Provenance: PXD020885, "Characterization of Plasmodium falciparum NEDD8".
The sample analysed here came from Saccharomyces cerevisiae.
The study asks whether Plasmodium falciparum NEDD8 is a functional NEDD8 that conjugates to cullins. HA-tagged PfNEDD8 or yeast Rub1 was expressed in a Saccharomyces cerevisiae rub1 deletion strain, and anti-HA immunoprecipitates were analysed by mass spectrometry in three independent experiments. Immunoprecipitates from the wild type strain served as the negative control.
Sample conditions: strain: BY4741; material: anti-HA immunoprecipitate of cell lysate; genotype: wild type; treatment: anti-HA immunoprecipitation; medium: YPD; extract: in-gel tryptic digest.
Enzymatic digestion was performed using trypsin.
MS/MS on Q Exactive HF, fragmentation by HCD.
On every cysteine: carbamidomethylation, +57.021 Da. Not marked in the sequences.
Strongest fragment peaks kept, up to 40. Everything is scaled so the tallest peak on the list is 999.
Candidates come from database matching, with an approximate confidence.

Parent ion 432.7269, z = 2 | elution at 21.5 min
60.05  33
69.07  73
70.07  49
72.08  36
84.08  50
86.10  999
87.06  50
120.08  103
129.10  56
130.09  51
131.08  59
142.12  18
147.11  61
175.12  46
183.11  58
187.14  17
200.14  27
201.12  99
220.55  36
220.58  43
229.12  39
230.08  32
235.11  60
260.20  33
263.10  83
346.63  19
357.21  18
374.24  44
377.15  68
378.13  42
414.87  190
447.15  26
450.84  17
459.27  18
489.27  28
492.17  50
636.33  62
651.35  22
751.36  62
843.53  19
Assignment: IDFDNIK
Probability correct: 0.99
Mods: none; Calculated mass: 863.4389 Da; Precursor error: +0.4 ppm; Matched intensity: 72%; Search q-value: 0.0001; Taxon: Saccharomyces cerevisiae; Measured neutral mass: 863.439 Da; Order not shown by the fragments: none
Identified fragments: 147.11 is y1, 260.20 is y2, 374.24 is y3, 489.27 is y4, 636.33 is y5, 751.36 is y6, 229.12 is b2, 129.10 is y1-H2O, 130.09 is y1-NH3, 357.21 is y3-NH3, 201.12 is a2, 230.08 is int. DN, 235.11 is int. DF-CO, 263.10 is int. DF, 377.15 is int. FDN, 378.13 is int. DFD, 492.17 is int. DFDN, 84.08 is immonium K-NH3, 86.10 is immonium L/I, 87.06 is immonium N, 120.08 is immonium F